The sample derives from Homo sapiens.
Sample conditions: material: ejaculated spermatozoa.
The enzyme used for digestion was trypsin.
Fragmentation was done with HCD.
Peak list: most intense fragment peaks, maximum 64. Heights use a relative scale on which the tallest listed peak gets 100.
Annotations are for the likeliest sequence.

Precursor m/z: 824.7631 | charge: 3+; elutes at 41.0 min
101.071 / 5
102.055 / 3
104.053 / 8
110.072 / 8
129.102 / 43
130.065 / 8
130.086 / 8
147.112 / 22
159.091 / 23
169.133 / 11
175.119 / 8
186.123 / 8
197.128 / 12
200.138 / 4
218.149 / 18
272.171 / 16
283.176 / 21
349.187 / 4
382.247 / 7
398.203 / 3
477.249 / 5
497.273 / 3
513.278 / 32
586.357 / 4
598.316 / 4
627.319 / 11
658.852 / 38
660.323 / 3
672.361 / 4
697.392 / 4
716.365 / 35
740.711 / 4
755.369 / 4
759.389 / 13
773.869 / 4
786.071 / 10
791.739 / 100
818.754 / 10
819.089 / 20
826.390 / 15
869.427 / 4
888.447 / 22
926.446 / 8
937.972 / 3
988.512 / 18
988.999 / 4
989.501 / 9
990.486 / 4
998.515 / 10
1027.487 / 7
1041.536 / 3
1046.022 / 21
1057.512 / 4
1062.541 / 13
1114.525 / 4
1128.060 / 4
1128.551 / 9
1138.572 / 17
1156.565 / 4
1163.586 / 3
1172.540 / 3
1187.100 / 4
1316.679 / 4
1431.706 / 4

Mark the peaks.
imm. Q: 101.071
imm. E: 102.055
imm. M: 104.053
y1-H2O: 129.102
y1-NH3: 130.086
y1: 147.112
a2: 169.133
int(GK): 186.123
b2: 197.128
y2-H2O: 200.138
y2: 218.149
int(PGK): 283.176
y3: 349.187
b4: 382.247
int(PGKD): 398.203
y4: 477.249
b5: 497.273
b6: 598.316
y12²⁺: 658.852
b7: 697.392
y13²⁺: 716.365
y21³⁺: 759.389
y14²⁺: 773.869
y22³⁺: 791.739
prec-H2O³⁺: 818.754
prec-NH3³⁺: 819.089
y16²⁺: 888.447
y17²⁺: 937.972
y18²⁺: 988.512
b19-H2O²⁺: 989.501
y9: 990.486
b19²⁺: 998.515
b10: 1041.536
y19²⁺: 1046.022
b20²⁺: 1062.541
b21²⁺: 1128.060
y21²⁺: 1138.572
b11: 1156.565
b22²⁺: 1163.586
y22²⁺: 1187.100
y12: 1316.679
y13: 1431.706

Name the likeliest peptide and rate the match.
VPGKDTVTKDN(+0.98)GIRPSSLEQMAK
Posterior probability: 0.99